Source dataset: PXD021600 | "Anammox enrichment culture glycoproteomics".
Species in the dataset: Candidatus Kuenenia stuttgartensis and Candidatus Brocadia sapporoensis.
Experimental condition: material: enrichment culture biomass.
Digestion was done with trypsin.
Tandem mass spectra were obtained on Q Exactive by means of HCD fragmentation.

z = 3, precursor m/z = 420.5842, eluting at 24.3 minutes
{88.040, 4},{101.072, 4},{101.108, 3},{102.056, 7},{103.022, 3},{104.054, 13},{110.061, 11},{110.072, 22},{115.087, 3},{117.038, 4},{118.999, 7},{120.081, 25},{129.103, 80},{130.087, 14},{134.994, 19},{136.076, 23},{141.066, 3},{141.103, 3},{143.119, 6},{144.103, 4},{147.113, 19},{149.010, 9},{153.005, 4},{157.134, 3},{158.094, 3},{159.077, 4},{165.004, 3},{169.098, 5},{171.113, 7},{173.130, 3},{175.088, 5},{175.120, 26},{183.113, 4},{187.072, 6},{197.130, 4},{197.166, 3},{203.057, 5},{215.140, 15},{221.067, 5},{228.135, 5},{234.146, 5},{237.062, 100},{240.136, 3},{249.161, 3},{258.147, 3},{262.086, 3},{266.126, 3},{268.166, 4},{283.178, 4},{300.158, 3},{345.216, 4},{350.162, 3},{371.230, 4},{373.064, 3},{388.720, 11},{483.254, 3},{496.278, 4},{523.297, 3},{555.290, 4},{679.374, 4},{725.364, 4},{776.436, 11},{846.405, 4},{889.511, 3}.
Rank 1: IKELPGKEAFK, 99%
Modifications: none
Molecular formula: C59H98N14O16
Calculated mass: 1258.7285 Da
Share of listed intensity explained: 32%
Protein match: Alanine--tRNA ligase (alaS, Q1PYI8)
Residues the ladder does not order: I1-E3, G6-E8, A9-F10
Peak identities: imm. K 101.11, imm. E 102.06, imm. F 120.08, y1-H2O+ 129.10, y1-NH3+ 130.09, y1+ 147.11, y3++ 183.11, b4-NH3++ 234.15, b3+ 371.23, y7++ 388.72, y6+ 679.37, y7+ 776.44, y8+ 889.51